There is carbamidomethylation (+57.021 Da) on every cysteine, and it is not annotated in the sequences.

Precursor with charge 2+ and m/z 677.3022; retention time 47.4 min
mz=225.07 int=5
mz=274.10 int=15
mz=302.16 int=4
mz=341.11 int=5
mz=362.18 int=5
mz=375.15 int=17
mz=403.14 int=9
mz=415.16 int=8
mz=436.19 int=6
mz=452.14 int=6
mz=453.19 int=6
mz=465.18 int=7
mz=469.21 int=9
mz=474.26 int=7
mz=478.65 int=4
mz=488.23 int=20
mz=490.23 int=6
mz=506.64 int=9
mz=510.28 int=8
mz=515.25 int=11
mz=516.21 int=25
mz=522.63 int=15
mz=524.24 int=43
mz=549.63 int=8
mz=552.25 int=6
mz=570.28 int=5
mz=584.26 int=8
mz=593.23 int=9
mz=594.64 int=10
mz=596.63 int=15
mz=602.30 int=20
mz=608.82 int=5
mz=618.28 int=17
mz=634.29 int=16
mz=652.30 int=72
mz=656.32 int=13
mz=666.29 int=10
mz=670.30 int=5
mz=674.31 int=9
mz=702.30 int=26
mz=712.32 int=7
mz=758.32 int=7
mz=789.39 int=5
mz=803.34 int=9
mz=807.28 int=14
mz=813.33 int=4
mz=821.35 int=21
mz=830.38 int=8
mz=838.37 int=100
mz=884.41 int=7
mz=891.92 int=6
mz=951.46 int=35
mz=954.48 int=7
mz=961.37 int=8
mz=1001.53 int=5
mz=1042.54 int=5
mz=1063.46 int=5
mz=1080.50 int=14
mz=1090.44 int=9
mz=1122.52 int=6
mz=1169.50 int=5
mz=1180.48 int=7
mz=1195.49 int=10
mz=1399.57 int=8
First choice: TGDELWQYDAR - near certain, 99%
Calculated monoisotopic mass: 1352.5997 Da
Error: -7.3 ppm
Bond coverage: 5 of 10
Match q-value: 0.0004
Neutral mass: 1352.590 Da
Identified fragments: b3 274.10, b4 403.14, y4 524.24, internal WQYD 593.23, y10-NH3^2+ 618.28, y5-H2O 634.29, y5 652.30, b6 702.30, b7-NH3 813.33, y6-NH3 821.35, b7 830.38, y6 838.37, y7 951.46, y8-NH3 1063.46, y8 1080.50, b9-H2O 1090.44

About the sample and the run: The sample was digested using trypsin. Instrument used: timsTOF Pro.